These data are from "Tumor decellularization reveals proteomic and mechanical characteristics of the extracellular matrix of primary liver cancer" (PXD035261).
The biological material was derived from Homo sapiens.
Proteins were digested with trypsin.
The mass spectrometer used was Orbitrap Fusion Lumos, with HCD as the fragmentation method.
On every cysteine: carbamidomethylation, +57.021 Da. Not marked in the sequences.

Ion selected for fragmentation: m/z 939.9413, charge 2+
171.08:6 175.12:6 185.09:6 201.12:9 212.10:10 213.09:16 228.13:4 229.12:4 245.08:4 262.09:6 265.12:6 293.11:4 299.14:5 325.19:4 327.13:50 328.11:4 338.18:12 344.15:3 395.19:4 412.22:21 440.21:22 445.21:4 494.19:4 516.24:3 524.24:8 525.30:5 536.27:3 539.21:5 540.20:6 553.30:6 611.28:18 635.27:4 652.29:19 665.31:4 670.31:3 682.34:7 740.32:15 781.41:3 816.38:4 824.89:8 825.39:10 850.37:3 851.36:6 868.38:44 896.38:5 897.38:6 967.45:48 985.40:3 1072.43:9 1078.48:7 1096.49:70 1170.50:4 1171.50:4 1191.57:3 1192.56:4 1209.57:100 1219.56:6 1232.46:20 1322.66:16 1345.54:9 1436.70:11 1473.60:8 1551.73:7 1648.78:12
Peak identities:
175.12 y1 +R
338.18 y2 +Y
524.24 y4 +GE
611.28 y5 +S
740.32 y6 +E
868.38 y7 +Q
967.45 y8 +V
1096.49 y9 +E
1209.57 y10 +L
1322.66 y11 +I
1436.70 y12 +N
1551.73 y13 +D
1648.78 y14 +P
824.89 y14²⁺
670.31 b6
850.37 y7-H2O
851.36 y7-NH3
1078.48 y9-H2O
1191.57 y10-H2O
816.38 y14-NH3²⁺
213.09 b2-H2O
539.21 b5-H2O
540.20 b5-NH3
652.29 b6-H2O
201.12 internal-EV-CO
228.13 internal-NI
229.12 internal-EV
327.13 internal-PDN
440.21 internal-PDNI
553.30 internal-PDNIL
682.34 internal-PDNILE
825.39 y14²⁺ isotope
1192.56 y10-H2O isotope
Interpretation: ETPDNILEVQESGEYR - firm
Modifications: none; Elemental formula: C79H123N21O32; Calculated monoisotopic mass: 1877.8643 Da; Matched intensity: 75%; Bonds covered: 13 of 15; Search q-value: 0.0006; From protein: Fc receptor-like protein 5 (FCRL5, Q96RD9); Taxon: Homo sapiens; Observed mass: 1877.868 Da; Residues the ladder does not order: E1-T2, G13-E14
Another precursor seems to contribute: EYLGAICSCTCFGGQR [z=2] - b2 293.11, y8 985.40, y9 1072.43, y10 1232.46, y11 1345.54, y13 1473.60